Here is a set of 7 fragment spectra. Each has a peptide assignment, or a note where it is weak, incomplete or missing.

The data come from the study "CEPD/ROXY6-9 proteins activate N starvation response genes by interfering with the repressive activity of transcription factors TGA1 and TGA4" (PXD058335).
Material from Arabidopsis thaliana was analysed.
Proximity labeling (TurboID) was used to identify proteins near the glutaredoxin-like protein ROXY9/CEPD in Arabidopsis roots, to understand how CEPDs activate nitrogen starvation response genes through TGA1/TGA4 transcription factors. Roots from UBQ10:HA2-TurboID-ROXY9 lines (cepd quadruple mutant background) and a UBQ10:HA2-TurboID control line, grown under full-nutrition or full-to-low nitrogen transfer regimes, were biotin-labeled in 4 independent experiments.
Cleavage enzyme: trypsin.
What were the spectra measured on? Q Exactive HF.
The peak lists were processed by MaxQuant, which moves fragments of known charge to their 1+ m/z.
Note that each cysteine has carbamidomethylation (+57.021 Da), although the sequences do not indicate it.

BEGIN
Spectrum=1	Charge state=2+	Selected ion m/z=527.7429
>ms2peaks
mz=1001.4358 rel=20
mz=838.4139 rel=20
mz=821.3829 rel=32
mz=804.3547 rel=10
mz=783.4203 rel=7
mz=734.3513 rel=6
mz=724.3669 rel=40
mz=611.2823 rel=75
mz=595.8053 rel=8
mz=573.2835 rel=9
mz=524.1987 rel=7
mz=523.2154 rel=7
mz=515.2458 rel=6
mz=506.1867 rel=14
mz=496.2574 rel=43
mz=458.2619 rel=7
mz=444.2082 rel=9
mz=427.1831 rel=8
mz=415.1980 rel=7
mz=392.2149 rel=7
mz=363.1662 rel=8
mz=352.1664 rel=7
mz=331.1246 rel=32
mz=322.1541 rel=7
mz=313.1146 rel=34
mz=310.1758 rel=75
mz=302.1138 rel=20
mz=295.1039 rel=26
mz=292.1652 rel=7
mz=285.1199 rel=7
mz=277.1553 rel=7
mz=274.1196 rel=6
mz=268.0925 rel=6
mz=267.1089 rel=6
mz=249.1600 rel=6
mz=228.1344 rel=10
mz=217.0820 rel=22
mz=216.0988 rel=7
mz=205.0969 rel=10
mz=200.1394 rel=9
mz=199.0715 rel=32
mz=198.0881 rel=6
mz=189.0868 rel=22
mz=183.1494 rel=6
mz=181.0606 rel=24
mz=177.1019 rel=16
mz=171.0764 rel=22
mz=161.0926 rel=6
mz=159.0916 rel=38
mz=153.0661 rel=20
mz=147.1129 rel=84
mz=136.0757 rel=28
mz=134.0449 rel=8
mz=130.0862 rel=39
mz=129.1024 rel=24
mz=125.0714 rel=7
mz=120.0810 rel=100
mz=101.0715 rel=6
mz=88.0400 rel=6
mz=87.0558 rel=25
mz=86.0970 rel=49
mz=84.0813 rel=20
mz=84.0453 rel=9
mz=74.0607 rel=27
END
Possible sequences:
  (+27.99)-STNLDWYK, more likely than not, 65%
  S(+27.99)TNLDWYK, less likely, 10%
  ST(+27.99)NLDWYK, less likely, 10%
The peaks do not settle the modification site.
Fragment assignments under the best match: y1 at 147.1129, y2 at 310.1758, y4 at 611.2823, Imm-L/I at 86.0970, y3 at 496.2574, y5 at 724.3669, y1-NH3 at 130.0862, Imm-W at 159.0916, b3-H2O at 313.1146, y6-NH3 at 821.3829, b3 at 331.1246, b2-H2O at 199.0715, Imm-Y at 136.0757, Imm-T at 74.0607, Imm-N at 87.0558, y1-H2O at 129.1024, a2 at 189.0868, b2 at 217.0820, y6 at 838.4139, Imm-K-NH3 at 84.0813, internal DW at 302.1138, internal NL at 228.1344, internal NL-CO at 200.1394, b4 at 444.2082, b4-NH3 at 427.1831, internal TN at 216.0988, y2-H2O at 292.1652, internal LDW at 415.1980, internal DW-CO at 274.1196, a1 at 88.0400, internal TN-H2O at 198.0881

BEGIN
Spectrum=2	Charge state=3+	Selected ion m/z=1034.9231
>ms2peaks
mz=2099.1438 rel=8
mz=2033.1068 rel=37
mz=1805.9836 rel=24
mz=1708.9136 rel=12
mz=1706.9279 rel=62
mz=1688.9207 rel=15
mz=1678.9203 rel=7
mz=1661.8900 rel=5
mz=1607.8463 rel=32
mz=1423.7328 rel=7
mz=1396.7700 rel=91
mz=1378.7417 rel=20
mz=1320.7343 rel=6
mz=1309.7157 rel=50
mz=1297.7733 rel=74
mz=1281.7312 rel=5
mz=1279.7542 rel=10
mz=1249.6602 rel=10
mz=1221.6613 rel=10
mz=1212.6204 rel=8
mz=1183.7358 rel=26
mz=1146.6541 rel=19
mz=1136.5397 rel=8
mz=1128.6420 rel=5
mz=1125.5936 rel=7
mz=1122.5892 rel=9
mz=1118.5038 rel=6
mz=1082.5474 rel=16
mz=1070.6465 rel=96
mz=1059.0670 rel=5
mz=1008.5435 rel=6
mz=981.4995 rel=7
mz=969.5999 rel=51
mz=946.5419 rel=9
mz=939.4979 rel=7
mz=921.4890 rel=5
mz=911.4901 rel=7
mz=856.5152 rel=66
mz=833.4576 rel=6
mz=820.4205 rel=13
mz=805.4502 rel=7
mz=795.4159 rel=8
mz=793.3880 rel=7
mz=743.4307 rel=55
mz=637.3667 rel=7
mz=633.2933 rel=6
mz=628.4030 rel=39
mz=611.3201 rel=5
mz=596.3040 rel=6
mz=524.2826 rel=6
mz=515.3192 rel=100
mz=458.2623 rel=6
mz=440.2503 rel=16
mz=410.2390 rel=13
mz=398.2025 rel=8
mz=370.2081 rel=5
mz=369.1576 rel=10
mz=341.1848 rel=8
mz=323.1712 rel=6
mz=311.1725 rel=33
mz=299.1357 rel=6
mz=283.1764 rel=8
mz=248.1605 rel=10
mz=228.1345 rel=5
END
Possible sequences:
  AISSVPIHLS(+27.99)IYSPNVVNLTLIDLPGLTK, about even, 40%
Fragment assignments: y5 at 515.3192, y10 at 1070.6465, y12 at 1297.7733, y8 at 856.5152, b16 at 1706.9279, y7 at 743.4307, y9 at 969.5999, b12 at 1309.7157, y6 at 628.4030, b19 at 2033.1068, internal PNV at 311.1725, b15 at 1607.8463, y11 at 1183.7358, b17 at 1805.9836, b13-H2O at 1378.7417, b11 at 1146.6541, b5-H2O at 440.2503, internal PNVV at 410.2390, y12-H2O at 1279.7542, y2 at 248.1605, b15-H2O 2+ at 795.4159, b4-H2O at 341.1848, internal SPNV at 398.2025, internal PNVVNL at 637.3667, b8 at 805.4502, a16 at 1678.9203, internal SPN at 299.1357, internal PNVVN at 524.2826, b5 at 458.2623, b19-NH3 2+ at 1008.5435, internal NL at 228.1345, b11-H2O at 1128.6420, b20-NH3 2+ at 1059.0670

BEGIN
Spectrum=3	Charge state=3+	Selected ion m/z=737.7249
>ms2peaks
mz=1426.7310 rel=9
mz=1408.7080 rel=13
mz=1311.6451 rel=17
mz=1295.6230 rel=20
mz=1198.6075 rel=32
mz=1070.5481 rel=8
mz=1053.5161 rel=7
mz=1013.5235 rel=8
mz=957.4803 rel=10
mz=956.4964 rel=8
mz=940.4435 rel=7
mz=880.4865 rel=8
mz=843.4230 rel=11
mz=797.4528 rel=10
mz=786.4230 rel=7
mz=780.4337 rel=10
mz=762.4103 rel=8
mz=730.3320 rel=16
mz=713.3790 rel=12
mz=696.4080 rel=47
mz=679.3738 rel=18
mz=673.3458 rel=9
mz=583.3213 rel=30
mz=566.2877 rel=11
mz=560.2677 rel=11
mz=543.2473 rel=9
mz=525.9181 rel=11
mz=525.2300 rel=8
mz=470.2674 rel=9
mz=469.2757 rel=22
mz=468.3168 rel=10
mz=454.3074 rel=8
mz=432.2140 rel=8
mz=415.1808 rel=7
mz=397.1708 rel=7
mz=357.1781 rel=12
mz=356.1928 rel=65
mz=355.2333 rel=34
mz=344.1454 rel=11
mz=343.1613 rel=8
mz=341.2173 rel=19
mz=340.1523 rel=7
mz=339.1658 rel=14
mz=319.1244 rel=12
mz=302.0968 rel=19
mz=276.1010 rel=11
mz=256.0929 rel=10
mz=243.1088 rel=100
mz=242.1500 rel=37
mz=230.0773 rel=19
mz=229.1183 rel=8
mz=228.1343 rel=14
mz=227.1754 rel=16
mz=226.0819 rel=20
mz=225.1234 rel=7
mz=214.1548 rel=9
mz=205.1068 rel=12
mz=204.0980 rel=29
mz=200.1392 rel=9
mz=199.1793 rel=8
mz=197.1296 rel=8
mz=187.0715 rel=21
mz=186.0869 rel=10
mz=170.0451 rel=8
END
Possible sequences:
  NQILNLTTDNANILLQIDNA, almost certain, 99%
Source protein: Keratin, type I cytoskeletal 10 (KRT10, P13645)
Fragment assignments: b2 at 243.1088, b3 at 356.1928, b6 at 696.4080, internal QI at 242.1500, internal QIL at 355.2333, b11 at 1198.6075, b5 at 583.3213, y2 at 204.0980, b4 at 469.2757, y2-NH3 at 187.0715, b12-NH3 at 1295.6230, b2-NH3 at 226.0819, internal DN at 230.0773, y3-NH3 at 302.0968, internal ILN at 341.2173, b6-NH3 at 679.3738, internal IL at 227.1754, internal LN at 228.1343, b3-NH3 at 339.1658, b13-NH3 at 1408.7080, internal QID at 357.1781, y3 at 319.1244, b5-NH3 at 566.2877, y5 at 560.2677, b7-NH3 at 780.4337, y2-H2O at 186.0869, b7 at 797.4528, internal ILLQ at 468.3168, internal LN-CO at 200.1392, y5-NH3 at 543.2473, y6 at 673.3458, internal QI-CO at 214.1548, internal IL-CO at 199.1793, y4 at 432.2140, b9 at 1013.5235, b8-H2O at 880.4865, internal IDN at 343.1613, internal ID at 229.1183, y4-NH3 at 415.1808

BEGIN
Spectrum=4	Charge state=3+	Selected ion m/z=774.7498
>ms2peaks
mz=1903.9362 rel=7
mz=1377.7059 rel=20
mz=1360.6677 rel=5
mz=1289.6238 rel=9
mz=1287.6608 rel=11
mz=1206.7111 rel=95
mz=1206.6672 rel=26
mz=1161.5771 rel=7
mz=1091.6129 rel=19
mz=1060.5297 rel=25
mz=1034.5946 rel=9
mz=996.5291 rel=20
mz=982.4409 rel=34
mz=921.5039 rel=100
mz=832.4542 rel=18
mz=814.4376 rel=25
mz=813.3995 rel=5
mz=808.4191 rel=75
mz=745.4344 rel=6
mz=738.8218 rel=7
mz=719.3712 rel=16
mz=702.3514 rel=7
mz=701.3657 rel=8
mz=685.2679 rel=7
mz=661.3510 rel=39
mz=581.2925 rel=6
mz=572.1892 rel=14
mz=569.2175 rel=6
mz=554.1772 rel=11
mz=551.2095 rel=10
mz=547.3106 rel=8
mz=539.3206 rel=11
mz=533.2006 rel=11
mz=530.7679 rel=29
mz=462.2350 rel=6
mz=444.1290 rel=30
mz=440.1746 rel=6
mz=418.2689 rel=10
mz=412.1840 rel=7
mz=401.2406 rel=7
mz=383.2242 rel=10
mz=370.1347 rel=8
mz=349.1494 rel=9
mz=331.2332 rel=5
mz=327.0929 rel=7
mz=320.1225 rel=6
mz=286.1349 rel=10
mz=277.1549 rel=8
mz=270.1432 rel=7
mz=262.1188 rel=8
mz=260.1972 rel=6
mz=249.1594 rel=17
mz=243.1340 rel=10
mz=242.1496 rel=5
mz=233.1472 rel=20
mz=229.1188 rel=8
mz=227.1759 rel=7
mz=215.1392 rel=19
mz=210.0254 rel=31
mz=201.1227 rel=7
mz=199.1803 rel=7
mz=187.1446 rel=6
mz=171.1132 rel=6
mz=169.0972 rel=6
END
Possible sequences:
  IYGQTVGIIGNN(+0.98)GILFNESALK, highly likely, 85%
  IYGQTVGIIGN(+0.98)NGILFNESALK, less likely, 10%
The peaks do not settle the modification site.
Fragment assignments under the best match: y8 at 921.5039, y7 at 808.4191, y6 at 661.3510, b8-H2O at 814.4376, y13 at 1377.7059, y10 at 1091.6129, b8 at 832.4542, a2 at 249.1594, b7 at 719.3712, y4 at 418.2689, internal YGQ at 349.1494, y9 at 1034.5946, b2 at 277.1549, b7-H2O at 701.3657, y5 at 547.3106, internal FN at 262.1188, b7-NH3 at 702.3514, internal II-CO at 199.1803, y4-NH3 2+ at 201.1227, y4-NH3 at 401.2406, internal II at 227.1759, y2 at 260.1972, b4 at 462.2350, internal GI at 171.1132, y3 at 331.2332, y13-NH3 at 1360.6677

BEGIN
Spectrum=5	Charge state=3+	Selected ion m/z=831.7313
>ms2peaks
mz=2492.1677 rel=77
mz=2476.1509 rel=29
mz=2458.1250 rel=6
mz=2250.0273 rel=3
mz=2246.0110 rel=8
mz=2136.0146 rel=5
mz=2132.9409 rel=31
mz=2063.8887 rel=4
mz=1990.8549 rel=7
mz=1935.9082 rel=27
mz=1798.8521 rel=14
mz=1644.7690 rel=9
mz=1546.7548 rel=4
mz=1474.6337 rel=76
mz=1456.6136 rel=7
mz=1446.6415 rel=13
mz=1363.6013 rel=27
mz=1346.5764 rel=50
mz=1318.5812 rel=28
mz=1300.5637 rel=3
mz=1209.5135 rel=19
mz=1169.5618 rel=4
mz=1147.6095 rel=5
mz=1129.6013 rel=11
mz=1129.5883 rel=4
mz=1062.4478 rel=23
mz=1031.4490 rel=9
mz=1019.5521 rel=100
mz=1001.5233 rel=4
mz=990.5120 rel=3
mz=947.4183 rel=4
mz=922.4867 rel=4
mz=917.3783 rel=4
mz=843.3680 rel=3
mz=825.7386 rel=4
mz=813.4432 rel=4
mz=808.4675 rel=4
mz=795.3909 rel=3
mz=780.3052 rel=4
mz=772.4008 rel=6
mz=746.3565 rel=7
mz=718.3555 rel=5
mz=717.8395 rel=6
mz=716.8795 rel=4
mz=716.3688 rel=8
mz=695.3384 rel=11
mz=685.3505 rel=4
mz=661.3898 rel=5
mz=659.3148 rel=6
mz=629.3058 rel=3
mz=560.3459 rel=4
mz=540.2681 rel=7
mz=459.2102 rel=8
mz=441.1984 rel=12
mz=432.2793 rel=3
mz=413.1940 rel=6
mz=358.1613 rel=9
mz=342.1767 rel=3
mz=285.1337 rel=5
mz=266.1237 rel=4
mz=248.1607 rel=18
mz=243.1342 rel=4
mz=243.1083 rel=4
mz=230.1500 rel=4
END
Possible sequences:
  (+27.99)-TLDTVHHDDFHQPNFTGAAITK, highly likely, 90%
Fragment assignments: y10 at 1019.5521, b12 at 1474.6337, b11 at 1346.5764, b19 at 2132.9409, a11 at 1318.5812, y17 at 1935.9082, b9 at 1062.4478, b10 at 1209.5135, y2 at 248.1607, y16 at 1798.8521, a12 at 1446.6415, b4-H2O at 441.1984, y11-H2O at 1129.6013, b6 at 695.3384, b18 2+ at 1031.4490, y15-NH3 at 1644.7690, b3 at 358.1613, b4 at 459.2102, y13 2+ at 716.3688, b20 at 2246.0110, b12-H2O at 1456.6136, b5-H2O at 540.2681, b17 at 1990.8549, internal FHQ at 413.1940, y19 at 2136.0146, internal FH at 285.1337, y7 at 661.3898, y11 at 1147.6095, y6 at 560.3459, y10-H2O at 1001.5233, precursor-H2O 3+ at 825.7386, y14 at 1546.7548, b8 at 947.4183, y9 at 922.4867, y8 at 808.4675, b2 at 243.1342, y2-H2O at 230.1500, internal HQ at 266.1237, y4 at 432.2793, b14 2+ at 843.3680

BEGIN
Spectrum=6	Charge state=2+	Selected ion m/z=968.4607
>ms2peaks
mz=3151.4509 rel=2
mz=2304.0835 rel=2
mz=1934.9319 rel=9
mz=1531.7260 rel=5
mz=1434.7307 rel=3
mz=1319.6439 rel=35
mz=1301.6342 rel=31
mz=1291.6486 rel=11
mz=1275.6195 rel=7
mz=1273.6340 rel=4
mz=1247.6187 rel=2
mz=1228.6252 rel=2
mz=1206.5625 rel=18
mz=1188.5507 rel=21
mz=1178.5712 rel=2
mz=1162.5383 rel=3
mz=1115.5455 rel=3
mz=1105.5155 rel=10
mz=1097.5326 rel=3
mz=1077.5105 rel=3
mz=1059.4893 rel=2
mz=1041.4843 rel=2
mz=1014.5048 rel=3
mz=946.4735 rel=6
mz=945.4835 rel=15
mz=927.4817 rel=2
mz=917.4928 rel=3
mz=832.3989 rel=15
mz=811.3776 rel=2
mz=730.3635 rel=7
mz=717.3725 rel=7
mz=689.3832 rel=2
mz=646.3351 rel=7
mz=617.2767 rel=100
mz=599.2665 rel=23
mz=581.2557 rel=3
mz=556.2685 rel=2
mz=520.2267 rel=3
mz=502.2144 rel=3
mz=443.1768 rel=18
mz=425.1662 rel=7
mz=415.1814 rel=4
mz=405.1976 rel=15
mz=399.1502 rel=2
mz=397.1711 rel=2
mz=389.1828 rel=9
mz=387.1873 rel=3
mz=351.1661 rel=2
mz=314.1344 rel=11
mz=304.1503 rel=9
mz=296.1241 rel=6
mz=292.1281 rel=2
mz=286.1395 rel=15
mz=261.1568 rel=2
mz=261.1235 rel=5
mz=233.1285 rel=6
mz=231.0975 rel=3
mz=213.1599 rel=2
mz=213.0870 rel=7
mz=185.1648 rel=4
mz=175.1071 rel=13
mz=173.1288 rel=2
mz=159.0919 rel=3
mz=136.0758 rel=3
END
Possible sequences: no peptide assigned

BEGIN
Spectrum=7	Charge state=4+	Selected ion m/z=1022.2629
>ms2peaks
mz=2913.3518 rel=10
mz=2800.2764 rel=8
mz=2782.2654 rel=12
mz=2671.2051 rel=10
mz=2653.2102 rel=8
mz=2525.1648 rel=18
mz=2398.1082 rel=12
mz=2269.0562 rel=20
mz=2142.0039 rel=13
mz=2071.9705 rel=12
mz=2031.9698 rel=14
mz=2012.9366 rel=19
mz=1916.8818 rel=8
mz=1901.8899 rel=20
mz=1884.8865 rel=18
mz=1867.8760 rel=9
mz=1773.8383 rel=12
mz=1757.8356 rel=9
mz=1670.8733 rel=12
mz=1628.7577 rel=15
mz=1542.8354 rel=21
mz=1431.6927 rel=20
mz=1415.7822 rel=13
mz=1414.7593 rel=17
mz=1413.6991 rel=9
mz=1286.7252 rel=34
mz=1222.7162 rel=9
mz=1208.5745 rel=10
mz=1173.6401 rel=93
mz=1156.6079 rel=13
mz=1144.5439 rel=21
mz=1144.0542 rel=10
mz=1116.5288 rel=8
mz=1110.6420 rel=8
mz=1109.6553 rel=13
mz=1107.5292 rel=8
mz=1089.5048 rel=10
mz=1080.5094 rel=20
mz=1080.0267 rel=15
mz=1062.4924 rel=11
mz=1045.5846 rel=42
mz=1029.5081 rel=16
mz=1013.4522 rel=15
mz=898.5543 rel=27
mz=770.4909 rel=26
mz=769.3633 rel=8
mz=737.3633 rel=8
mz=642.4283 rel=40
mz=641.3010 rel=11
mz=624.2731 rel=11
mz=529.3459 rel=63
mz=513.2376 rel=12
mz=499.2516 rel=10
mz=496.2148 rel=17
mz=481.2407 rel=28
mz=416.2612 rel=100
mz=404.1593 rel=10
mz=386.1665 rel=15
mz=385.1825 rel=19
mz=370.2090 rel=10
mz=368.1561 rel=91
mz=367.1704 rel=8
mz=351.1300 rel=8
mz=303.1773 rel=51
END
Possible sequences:
  EQQLQQSQHPQVSQQQQQQQQQQIQM(+15.99)QQLLLQR picked at isotope +1, about even, 50%
  EQQLQQSQHPQVSQQ(+0.98)QQQQQQQQIQM(+15.99)QQLLLQR, less likely, 10%
  EQQLQQSQHPQVSQ(+0.98)QQQQQQQQQIQM(+15.99)QQLLLQR, less likely, 5%
  EQQLQQSQHPQVSQQQQ(+0.98)QQQQQQIQM(+15.99)QQLLLQR, less likely, 5%
Fragment assignments under the best match: y3 at 416.2612, y9 at 1173.6401, b3-H2O at 368.1561, y4 at 529.3459, y2 at 303.1773, y8 at 1045.5846, y5 at 642.4283, y10 at 1286.7252, b4-H2O at 481.2407, y7 at 898.5543, y6 at 770.4909, y12 at 1542.8354, b19-H2O at 2269.0562, b12 at 1431.6927, b17-H2O at 2012.9366, internal QQQ at 385.1825, b16-H2O at 1884.8865, b21-H2O at 2525.1648, y11 at 1414.7593, b3 at 386.1665, b14-H2O at 1628.7577, b18 2+ at 1080.0267, b18-NH3 at 2142.0039, y9-NH3 at 1156.6079, b23-NH3 at 2782.2654, y13 at 1670.8733, internal QQQQ at 513.2376, b20-NH3 at 2398.1082, internal QQL at 370.2090, b4 at 499.2516, b9-H2O at 1089.5048, b19 2+ at 1144.0542, internal QM(+15.99)Q at 404.1593, b15-NH3 at 1757.8356, b12-H2O at 1413.6991, b9 at 1107.5292, b22-H2O at 2653.2102, b6-H2O at 737.3633